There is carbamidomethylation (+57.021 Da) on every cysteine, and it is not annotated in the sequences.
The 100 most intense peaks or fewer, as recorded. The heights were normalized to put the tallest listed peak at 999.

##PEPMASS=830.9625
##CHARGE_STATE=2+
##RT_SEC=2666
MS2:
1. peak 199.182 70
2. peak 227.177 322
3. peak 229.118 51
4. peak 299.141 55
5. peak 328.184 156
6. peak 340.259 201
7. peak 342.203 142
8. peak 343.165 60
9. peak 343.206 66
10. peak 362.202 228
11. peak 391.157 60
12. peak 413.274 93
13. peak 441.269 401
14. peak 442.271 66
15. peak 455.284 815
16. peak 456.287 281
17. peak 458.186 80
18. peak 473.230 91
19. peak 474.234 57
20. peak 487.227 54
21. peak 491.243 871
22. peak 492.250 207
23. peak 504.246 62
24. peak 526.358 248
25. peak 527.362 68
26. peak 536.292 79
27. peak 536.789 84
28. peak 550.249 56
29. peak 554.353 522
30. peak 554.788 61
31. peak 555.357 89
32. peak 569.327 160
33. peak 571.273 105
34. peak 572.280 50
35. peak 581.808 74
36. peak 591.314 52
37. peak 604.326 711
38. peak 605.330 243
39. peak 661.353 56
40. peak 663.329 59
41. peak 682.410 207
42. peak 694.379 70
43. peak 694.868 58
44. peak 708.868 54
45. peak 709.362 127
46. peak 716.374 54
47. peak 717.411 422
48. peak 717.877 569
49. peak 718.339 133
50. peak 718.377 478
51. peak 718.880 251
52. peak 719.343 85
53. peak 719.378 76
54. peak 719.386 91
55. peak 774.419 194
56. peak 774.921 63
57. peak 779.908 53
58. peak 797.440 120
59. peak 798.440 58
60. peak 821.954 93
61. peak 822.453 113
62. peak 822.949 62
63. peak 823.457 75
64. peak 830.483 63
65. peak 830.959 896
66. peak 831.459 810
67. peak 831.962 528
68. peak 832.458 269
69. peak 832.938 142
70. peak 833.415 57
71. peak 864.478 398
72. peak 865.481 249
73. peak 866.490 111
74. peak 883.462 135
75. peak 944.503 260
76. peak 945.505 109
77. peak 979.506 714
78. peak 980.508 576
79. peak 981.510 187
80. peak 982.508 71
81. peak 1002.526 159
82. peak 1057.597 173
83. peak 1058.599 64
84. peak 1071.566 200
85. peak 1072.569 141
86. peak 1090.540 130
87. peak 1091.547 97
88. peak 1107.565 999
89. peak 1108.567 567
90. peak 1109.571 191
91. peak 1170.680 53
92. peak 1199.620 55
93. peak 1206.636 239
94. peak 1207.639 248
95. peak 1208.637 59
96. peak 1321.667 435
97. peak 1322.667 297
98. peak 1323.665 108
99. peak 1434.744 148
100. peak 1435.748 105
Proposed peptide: LLLDVQDFLIENTK, high
Modifications: none; Formula: C76H125N17O24; Calculated monoisotopic mass: 1659.9083 Da; Error: +1.3 ppm; Intensity explained: 88%; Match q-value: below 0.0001; Precursor neutral mass: 1659.910 Da; Order not shown by the fragments: N12-K14
Matched peaks: y9 at 1107.565, prec 2+ at 830.959, y4 at 491.243, b4 at 455.284, prec 2+ isotope at 831.459, y8 at 979.506, y5 at 604.326, y8 isotope at 980.508, y12 2+ at 717.877, y9 isotope at 1108.567, prec 2+ 2nd isotope at 831.962, b5 at 554.353, y12 2+ isotope at 718.377, y11 at 1321.667, y6 at 717.411, internal LLDV at 441.269, y7 at 864.478, b2 at 227.177, y11 isotope at 1322.667, b4 isotope at 456.287, prec 2+ 3rd isotope at 832.458, b8 at 944.503, y12 2+ 2nd isotope at 718.880, y7 isotope at 865.481, a5 at 526.358, y10 isotope at 1207.639, y5 isotope at 605.330, y10 at 1206.636, y3 at 362.202, y4 isotope at 492.250, b6 at 682.410, b3 at 340.259, y13 2+ at 774.419, y9 2nd isotope at 1109.571, y8 2nd isotope at 981.510, b9 at 1057.597, internal LDV at 328.184, y12 at 1434.744, internal LLD at 342.203, y9-NH3 at 1090.540, y12-NH3 2+ at 709.362, b7 at 797.440, prec-NH3 2+ at 822.453, y7 2nd isotope at 866.490, b8 isotope at 945.505, y11 2nd isotope at 1323.665, y12 isotope at 1435.748, y9-NH3 isotope at 1091.547, prec-H2O 2+ at 821.954, y4-H2O at 473.230, y12 2+ 3rd isotope at 719.386, b5 isotope at 555.357, internal DVQD at 458.186, y12 2+ 3rd isotope at 719.378, prec-NH3 2+ 2nd isotope at 823.457, y8 3rd isotope at 982.508, a2 at 199.182, a5 isotope at 527.362, internal LLD isotope at 343.206, internal LLDV isotope at 442.271, b9 isotope at 1058.599, y13 2+ isotope at 774.921, prec-NH3 2+ isotope at 822.949, internal QDFL at 504.246, y10 2nd isotope at 1208.637, b7 isotope at 798.440, y4-H2O isotope at 474.234, y12-H2O 2+ at 708.868, b10 at 1170.680, internal LD at 229.118

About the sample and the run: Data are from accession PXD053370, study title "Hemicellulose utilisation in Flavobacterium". Origin (species): Flavobacterium sp. F52. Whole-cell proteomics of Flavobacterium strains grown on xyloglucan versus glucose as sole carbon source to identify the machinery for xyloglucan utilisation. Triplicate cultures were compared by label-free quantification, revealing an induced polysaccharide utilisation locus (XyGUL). Sample conditions: material: whole cells; medium: minimal A medium with glucose. The enzyme used for digestion was trypsin. For these measurements the instrument was Orbitrap Fusion.